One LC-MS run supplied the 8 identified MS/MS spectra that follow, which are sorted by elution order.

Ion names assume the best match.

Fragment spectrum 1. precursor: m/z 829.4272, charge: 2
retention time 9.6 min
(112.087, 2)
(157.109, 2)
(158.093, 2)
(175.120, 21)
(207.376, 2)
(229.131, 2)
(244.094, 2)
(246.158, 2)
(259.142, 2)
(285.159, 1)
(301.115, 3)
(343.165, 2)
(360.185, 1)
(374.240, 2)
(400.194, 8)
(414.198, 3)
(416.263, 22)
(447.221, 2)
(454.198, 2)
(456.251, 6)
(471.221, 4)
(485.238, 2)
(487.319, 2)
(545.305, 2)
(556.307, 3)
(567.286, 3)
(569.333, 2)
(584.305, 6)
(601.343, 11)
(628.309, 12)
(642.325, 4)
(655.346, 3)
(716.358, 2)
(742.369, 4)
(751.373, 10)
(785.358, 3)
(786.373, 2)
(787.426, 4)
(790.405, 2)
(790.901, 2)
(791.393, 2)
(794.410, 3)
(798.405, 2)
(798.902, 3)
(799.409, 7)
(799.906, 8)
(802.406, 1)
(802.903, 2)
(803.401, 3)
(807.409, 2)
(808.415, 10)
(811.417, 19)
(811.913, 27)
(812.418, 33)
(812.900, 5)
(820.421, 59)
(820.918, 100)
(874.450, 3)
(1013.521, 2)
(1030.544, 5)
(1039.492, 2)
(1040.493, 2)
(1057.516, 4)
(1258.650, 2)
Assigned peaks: [(175.120, "y1"), (246.158, "y2"), (601.343, "y5"), (716.358, "y6"), (874.450, "y8"), (1030.544, "y9"), (1258.650, "y11"), (751.373, "y14^2"), (400.194, "b4"), (628.309, "b6"), (1057.516, "b10"), (742.369, "b14^2"), (157.109, "y1-H2O"), (158.093, "y1-NH3"), (229.131, "y2-NH3"), (584.305, "y5-NH3"), (799.409, "y7-H2O"), (1013.521, "y9-NH3"), (1039.492, "b10-H2O"), (1040.493, "b10-NH3"), (820.421, "prec-H2O^2"), (820.918, "prec-NH3^2"), (244.094, "internal AGD"), (471.221, "internal DNQL"), (112.087, "Imm-R-NH3")]
Rank 1: RAGDIDRGTDNQLAR, probability 99%
Mods: none
Molecular formula: C65H112N26O25
Mass error: +6.4 ppm
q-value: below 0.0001
Measured neutral mass: 1656.840 Da

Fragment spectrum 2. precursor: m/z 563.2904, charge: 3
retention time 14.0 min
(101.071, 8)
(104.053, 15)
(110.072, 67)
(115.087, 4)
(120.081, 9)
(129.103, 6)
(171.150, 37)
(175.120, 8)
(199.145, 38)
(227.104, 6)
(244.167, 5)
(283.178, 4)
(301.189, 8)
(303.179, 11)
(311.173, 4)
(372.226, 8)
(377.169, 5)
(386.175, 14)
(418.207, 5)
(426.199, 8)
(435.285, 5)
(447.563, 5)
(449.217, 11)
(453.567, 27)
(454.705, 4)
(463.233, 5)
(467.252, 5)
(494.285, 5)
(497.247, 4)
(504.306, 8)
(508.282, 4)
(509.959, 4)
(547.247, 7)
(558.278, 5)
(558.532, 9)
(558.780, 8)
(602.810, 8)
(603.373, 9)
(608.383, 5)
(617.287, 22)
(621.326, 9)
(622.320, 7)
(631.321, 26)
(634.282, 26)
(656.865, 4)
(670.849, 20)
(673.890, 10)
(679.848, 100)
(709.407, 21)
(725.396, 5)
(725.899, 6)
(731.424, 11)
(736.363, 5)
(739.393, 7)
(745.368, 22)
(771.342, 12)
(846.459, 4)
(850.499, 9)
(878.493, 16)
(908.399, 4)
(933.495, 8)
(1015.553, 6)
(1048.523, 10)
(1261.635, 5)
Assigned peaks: [(244.167, "y2"), (301.189, "y3"), (372.226, "y4"), (709.407, "y7"), (846.459, "y8"), (933.495, "y9"), (467.252, "y9^2"), (1048.523, "y10"), (602.810, "y12^2"), (1261.635, "y13"), (631.321, "y13^2"), (679.848, "y14^2"), (453.567, "y14^3"), (745.368, "y15^2"), (497.247, "y15^3"), (199.145, "b2"), (129.103, "y1-H2O"), (283.178, "y3-H2O"), (622.320, "y13-H2O^2"), (670.849, "y14-H2O^2"), (736.363, "y15-H2O^2"), (171.150, "a2"), (311.173, "internal PGGV"), (426.199, "internal PGGVD"), (104.053, "Imm-M"), (110.072, "Imm-H")]
Rank 1: VVMPGGVDSHTHVAGPK, probability 90%
Mods: none
Molecular formula: C73H118N22O22S
Mass error: -1.1 ppm
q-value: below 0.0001
Measured neutral mass: 1686.849 Da
Apparently also in the isolation window: RIYAVQFHPEVHHSEDGAR (4+), giving y1 175.120, y3 303.179, y4 418.207, y5 547.247, y6 634.282, b6 731.424, y7 771.342, b7 878.493, y8 908.399, b8 1015.553

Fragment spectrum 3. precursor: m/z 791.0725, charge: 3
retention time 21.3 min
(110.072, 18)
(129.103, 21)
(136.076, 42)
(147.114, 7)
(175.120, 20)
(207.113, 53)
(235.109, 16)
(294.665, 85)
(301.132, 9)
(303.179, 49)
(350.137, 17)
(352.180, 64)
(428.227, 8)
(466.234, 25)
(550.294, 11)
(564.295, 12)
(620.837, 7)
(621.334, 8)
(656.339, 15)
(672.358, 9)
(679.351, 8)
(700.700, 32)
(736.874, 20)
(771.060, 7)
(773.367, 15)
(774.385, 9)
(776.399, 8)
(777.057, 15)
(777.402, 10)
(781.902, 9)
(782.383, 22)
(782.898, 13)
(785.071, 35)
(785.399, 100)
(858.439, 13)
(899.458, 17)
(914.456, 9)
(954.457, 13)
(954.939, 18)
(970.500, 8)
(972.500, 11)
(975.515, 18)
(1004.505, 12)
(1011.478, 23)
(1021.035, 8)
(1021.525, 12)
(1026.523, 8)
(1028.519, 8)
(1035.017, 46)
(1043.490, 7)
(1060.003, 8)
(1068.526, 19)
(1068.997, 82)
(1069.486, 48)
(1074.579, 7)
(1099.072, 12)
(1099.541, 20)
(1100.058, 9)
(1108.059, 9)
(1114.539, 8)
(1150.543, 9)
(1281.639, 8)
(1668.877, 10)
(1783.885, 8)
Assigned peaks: [(175.120, "y1"), (303.179, "y2"), (294.665, "y4^2"), (352.180, "y5^2"), (466.234, "y7^2"), (672.358, "y11^2"), (736.874, "y12^2"), (858.439, "y14^2"), (972.500, "y16^2"), (700.700, "y17^3"), (1108.059, "y18^2"), (428.227, "b4"), (656.339, "b6"), (899.458, "b8"), (1028.519, "b9"), (564.295, "b10^2"), (620.837, "b11^2"), (1668.877, "b15"), (1783.885, "b16"), (970.500, "b17^2"), (1035.017, "b18^2"), (1043.490, "y8-NH3"), (914.456, "y15-NH3^2"), (1099.541, "y18-NH3^2"), (1011.478, "b9-NH3"), (129.103, "a2"), (785.071, "prec-H2O^3"), (785.399, "prec-NH3^3"), (621.334, "b11^2+i")]
Rank 1: VGDRVEKDEVIAEIDDREQR, probability 99%
Mods: none
Molecular formula: C97H163N31O38
Mass error: +7.6 ppm
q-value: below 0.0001
Measured neutral mass: 2370.196 Da

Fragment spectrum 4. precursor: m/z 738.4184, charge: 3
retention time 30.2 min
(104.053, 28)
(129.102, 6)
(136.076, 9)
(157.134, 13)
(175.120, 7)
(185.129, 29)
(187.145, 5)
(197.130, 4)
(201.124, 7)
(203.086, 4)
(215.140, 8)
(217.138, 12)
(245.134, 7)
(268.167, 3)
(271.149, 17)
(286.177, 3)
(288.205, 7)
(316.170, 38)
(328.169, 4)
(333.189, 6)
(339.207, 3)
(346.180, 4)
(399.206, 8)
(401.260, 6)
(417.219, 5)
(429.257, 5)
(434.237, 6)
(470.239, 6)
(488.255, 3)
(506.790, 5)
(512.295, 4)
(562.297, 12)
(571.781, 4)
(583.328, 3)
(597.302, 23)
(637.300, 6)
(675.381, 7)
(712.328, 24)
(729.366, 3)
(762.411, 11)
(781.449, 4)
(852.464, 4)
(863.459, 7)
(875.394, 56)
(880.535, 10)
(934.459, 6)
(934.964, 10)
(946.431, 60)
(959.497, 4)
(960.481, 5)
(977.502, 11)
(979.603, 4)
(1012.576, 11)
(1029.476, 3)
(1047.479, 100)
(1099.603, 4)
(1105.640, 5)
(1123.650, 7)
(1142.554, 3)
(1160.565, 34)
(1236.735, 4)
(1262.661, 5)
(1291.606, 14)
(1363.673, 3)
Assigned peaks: [(175.120, "y1"), (333.189, "y3"), (562.297, "y5"), (675.381, "y6"), (762.411, "y7"), (863.459, "y8"), (977.502, "y9"), (880.535, "b8"), (979.603, "b9"), (1123.650, "b11"), (1236.735, "b12"), (959.497, "y9-H2O"), (960.481, "y9-NH3"), (1105.640, "b11-H2O"), (201.124, "a2")]
Rank 1: DILSRPVVVGSLNTSITQASR, probability 98%
Mods: none
Molecular formula: C94H165N29O32
Mass error: +7.1 ppm
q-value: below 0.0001
Measured neutral mass: 2212.233 Da
Apparently also in the isolation window: LAMLTAYDYTSAR (2+), giving b2 185.129, b3 316.170, b4 429.257, y4 434.237, y5 597.302, y6 712.328, y7 875.394, y8 946.431, y9 1047.479, y10 1160.565, y11 1291.606

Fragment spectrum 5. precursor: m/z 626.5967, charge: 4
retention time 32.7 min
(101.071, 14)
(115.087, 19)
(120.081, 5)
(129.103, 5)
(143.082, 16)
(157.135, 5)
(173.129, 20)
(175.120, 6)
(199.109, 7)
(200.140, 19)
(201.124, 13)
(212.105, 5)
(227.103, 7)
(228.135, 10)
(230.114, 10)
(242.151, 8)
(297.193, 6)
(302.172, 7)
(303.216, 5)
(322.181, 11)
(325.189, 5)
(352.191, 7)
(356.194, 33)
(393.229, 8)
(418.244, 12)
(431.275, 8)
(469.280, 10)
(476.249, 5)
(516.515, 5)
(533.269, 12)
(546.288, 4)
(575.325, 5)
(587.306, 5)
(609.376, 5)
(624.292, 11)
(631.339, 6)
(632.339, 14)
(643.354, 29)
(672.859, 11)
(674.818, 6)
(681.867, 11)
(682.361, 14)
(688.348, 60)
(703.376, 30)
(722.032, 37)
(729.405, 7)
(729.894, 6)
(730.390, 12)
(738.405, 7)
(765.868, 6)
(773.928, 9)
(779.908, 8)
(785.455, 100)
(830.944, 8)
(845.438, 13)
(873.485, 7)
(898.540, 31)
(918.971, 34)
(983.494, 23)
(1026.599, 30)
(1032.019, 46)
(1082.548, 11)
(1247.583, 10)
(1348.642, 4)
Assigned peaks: [(303.216, "y2"), (431.275, "y4"), (643.354, "y6"), (322.181, "y6^2"), (730.390, "y7"), (631.339, "b11^2"), (681.867, "b12^2"), (738.405, "b13^2"), (773.928, "b14^2"), (830.944, "b15^2"), (129.103, "y1-H2O"), (672.859, "b12-H2O^2"), (729.405, "b13-H2O^2"), (729.894, "b13-NH3^2"), (157.135, "a2"), (101.071, "Imm-Q")]
Rank 1: ALDIHLAHVYQTLANISPDGARK, probability 90%
Mods: none
Molecular formula: C111H179N33O33
Mass error: +9.3 ppm
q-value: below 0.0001
Measured neutral mass: 2502.358 Da
Apparently also in the isolation window: AASITPEFMTRLDEAGIAVDDRK (4+), giving b2 143.082, b3 230.114, y3 418.244, y4 533.269, y5 632.339, y6 703.376, y8 873.485

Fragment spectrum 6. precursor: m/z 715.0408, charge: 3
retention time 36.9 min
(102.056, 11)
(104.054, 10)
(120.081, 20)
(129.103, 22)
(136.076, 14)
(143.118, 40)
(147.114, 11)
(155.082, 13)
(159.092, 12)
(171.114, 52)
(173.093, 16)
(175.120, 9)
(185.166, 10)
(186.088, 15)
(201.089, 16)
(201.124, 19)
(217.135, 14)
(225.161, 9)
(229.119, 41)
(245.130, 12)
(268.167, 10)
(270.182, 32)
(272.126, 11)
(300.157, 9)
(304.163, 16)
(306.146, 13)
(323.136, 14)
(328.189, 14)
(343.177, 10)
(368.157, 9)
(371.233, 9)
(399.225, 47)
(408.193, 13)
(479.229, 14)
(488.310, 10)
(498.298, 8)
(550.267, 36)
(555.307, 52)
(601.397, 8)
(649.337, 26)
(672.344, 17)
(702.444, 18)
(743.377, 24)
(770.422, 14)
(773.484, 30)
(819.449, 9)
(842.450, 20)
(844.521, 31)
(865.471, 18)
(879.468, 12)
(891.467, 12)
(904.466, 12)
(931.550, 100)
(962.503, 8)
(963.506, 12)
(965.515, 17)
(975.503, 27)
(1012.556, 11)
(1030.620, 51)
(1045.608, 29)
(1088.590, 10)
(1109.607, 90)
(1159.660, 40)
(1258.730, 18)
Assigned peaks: [(147.114, "y1"), (672.344, "y5"), (743.377, "y6"), (842.450, "y7"), (1012.556, "y9"), (1109.607, "y10"), (555.307, "y10^2"), (879.468, "y16^2"), (201.089, "b2"), (272.126, "b3"), (129.103, "y1-H2O"), (1045.608, "y10-CH4SO"), (963.506, "y18-NH3^2"), (368.157, "b4-H2O"), (102.056, "a1"), (173.093, "a2"), (268.167, "internal AVP"), (306.146, "internal YAA"), (371.233, "internal IVAS"), (408.193, "internal PFY"), (479.229, "internal PFYA"), (550.267, "internal PFYAA"), (649.337, "internal PFYAAV"), (104.054, "Imm-M"), (120.081, "Imm-F"), (136.076, "Imm-Y")]
Rank 1: EAANPFYAAVPGIVASYM(+15.99)KK, probability 90%
Mods: oxidation on M18
Molecular formula: C99H151N23O28S
Mass error: +8.7 ppm
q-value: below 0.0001
Measured neutral mass: 2142.101 Da
Apparently also in the isolation window: AVVEVSAATLDLLK (2+), giving b2 171.114, b3 270.182, b4 399.225, y4 488.310, b5 498.298, y5 601.397, y6 702.444, y7 773.484, y8 844.521, y9 931.550, y10 1030.620, y11 1159.660, y12 1258.730

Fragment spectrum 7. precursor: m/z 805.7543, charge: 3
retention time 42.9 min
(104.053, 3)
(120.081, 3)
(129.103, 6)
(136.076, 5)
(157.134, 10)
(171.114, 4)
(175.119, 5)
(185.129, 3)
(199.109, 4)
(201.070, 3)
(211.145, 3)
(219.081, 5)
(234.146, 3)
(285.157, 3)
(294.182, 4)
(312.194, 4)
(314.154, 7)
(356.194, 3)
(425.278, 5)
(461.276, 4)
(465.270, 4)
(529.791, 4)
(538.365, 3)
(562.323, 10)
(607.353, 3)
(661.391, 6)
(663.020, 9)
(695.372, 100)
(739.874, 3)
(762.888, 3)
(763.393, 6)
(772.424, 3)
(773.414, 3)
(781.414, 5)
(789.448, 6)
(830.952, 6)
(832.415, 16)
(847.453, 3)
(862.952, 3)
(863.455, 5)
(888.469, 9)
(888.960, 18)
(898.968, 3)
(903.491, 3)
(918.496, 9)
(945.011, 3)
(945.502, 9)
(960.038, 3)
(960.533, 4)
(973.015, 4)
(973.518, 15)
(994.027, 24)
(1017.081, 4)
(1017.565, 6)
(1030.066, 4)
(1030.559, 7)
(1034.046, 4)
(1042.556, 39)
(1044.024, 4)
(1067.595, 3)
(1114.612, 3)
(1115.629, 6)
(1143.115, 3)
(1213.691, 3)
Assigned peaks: [(175.119, "y1"), (465.270, "y8^2"), (529.791, "y9^2"), (739.874, "y13^2"), (832.415, "y15^2"), (888.960, "y16^2"), (945.502, "y17^2"), (994.027, "y18^2"), (1042.556, "y19^2"), (695.372, "y19^3"), (219.081, "b2"), (1034.046, "y19-NH3^2"), (201.070, "b2-H2O"), (314.154, "b3-H2O"), (104.053, "Imm-M"), (136.076, "Imm-Y")]
Rank 1: MSIPPLLGQAAYDEVRNSLNAR, probability 90%
Mods: none
Molecular formula: C104H171N31O33S
Mass error: +1.4 ppm
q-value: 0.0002
Measured neutral mass: 2414.241 Da

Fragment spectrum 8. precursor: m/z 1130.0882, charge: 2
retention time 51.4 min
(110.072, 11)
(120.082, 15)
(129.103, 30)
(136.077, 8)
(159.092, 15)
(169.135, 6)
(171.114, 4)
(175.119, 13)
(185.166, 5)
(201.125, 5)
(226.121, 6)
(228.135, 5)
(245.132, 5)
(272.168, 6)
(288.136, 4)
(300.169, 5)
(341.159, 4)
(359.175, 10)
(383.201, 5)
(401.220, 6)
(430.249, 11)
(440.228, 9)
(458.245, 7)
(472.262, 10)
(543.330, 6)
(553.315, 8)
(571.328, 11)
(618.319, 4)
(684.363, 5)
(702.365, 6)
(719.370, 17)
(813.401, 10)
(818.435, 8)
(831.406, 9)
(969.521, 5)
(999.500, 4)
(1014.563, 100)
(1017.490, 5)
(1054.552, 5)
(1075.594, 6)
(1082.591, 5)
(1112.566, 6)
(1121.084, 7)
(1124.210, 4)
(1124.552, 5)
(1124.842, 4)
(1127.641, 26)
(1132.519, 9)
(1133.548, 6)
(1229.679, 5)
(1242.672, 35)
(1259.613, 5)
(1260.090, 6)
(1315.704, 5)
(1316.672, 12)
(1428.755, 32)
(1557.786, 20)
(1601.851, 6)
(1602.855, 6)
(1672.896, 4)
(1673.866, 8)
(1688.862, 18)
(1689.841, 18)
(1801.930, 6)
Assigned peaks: [(175.119, "y1"), (618.319, "y5"), (719.370, "y6"), (818.435, "y7"), (1014.563, "y9"), (1127.641, "y10"), (1242.672, "y11"), (1428.755, "y12"), (1557.786, "y13"), (1688.862, "y14"), (1801.930, "y15"), (171.114, "b2"), (458.245, "b4"), (571.328, "b5"), (702.365, "b6"), (831.406, "b7"), (1017.490, "b8"), (1132.519, "b9"), (440.228, "b4-H2O"), (553.315, "b5-H2O"), (684.363, "b6-H2O"), (813.401, "b7-H2O"), (430.249, "a4"), (543.330, "a5"), (1121.084, "prec-H2O^2"), (201.125, "internal VT"), (245.132, "internal LM"), (288.136, "internal TW"), (300.169, "internal WL"), (341.159, "internal ATW-H2O"), (359.175, "internal ATW"), (401.220, "internal TWL"), (159.092, "Imm-W")]
Rank 1: VATWLMEWDIPVVTENSLR, probability 99%
Mods: none
Molecular formula: C103H159N25O30S
Mass error: +9.4 ppm
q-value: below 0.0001
Measured neutral mass: 2258.162 Da

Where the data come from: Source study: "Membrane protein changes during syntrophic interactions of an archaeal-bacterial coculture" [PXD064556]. The study's record names Nitratidesulfovibrio vulgaris str. Hildenborough and Methanococcus maripaludis S2. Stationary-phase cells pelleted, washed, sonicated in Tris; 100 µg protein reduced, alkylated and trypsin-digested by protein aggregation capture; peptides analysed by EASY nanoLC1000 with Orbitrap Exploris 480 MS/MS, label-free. Protein digestion was performed with trypsin. Acquired on Orbitrap Exploris 480 with HCD.